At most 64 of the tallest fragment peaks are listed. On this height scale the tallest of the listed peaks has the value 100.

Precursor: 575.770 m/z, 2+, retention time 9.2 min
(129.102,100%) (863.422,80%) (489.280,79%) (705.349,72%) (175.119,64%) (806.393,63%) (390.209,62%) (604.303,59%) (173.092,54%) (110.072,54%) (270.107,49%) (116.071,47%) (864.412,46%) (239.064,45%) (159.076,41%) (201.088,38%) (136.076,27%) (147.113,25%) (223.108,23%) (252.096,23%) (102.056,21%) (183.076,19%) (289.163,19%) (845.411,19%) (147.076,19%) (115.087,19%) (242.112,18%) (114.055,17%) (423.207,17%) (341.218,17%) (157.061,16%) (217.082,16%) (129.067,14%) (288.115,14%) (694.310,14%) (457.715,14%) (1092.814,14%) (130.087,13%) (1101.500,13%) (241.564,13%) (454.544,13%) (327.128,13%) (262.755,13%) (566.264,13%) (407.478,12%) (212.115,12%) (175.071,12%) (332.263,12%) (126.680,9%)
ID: (ac)-ASSGTTDVTNR
Confidence in the match: high
Competing matches: none
Calculated mass: 1149.5262 Da
Intensity explained: 57%
Cleavages seen: 10 of 10
From protein: Amyloid beta precursor protein binding family B member 2 (APBB2, Q92870)
Taxon: Homo sapiens
Order not fixed by the main ion series: none
Annotated peaks: 863.422 -> y8 | 489.280 -> y4 | 705.349 -> y6 | 175.119 -> y1 | 806.393 -> y7 | 390.209 -> y3 | 604.303 -> y5 | 173.092 -> a2 | 270.107 -> b3-H2O | 159.076 -> GT internal | 201.088 -> b2 | 183.076 -> b2-H2O | 289.163 -> y2 | 845.411 -> y8-H2O | 147.076 -> SS-CO internal | 114.055 -> b1 | 423.207 -> y8-H2O^2 | 157.061 -> SS-H2O internal | 217.082 -> TD internal | 288.115 -> b3 | 327.128 -> b4-H2O | 175.071 -> SS internal

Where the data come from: Species sampled: Homo sapiens. Sample conditions: run type: fraction series; material: post-mortem brain tissue; clinical group: dementia; fraction: ERLIC fraction 15. How were the ions fragmented? By HCD.